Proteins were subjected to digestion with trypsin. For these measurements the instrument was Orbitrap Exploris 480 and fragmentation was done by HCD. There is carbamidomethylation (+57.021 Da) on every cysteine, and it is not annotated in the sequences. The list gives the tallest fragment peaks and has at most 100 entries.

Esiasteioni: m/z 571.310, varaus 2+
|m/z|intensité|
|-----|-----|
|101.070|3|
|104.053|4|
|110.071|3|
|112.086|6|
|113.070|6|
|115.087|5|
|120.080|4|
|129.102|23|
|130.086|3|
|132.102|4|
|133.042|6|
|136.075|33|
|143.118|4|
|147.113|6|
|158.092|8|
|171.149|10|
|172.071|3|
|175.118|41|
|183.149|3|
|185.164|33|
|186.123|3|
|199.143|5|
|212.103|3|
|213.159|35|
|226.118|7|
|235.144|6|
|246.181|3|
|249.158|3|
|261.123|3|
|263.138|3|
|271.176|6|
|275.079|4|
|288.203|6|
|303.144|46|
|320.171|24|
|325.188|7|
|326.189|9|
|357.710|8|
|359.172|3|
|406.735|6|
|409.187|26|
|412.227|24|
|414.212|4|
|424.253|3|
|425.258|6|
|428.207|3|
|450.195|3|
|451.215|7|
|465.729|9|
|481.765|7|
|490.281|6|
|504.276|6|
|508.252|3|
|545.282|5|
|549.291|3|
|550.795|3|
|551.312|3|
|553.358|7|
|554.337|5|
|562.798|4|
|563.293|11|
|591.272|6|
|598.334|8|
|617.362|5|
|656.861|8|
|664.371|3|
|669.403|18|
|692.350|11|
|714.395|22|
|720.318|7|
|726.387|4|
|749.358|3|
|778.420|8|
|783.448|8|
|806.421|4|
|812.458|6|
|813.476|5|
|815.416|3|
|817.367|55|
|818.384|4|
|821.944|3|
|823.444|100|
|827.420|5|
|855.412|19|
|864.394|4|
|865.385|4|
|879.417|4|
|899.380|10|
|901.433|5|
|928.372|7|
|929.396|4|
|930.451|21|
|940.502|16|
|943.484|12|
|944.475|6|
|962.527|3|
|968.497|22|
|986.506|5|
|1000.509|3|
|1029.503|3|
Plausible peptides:
1. VVCNPLVNAR (0.90)
Modifications: only the fixed ones; Theoretical neutral mass: 1140.6074 Da; Share of listed intensity explained: 12%; Bond coverage: 4 of 9; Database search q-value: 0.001
Assigned peaks: 112.086 -> imm(R-NH3); 133.042 -> imm(C(cam)); 158.092 -> y1-NH3; 171.149 -> a2; 175.118 -> y1; 199.143 -> b2; 359.172 -> b3; 562.798 -> parent-NH3(2+); 669.403 -> y6; 783.448 -> y7; 943.484 -> y8
Apparently also in the isolation window: YRPQFYLR, 2+, precursor 571.81. Ions: 288.203 -> y2; 320.171 -> b2; 545.282 -> b4; 598.334 -> y4; 692.350 -> b5; 726.387 -> y5; 823.444 -> y6; 855.412 -> b6; 968.497 -> b7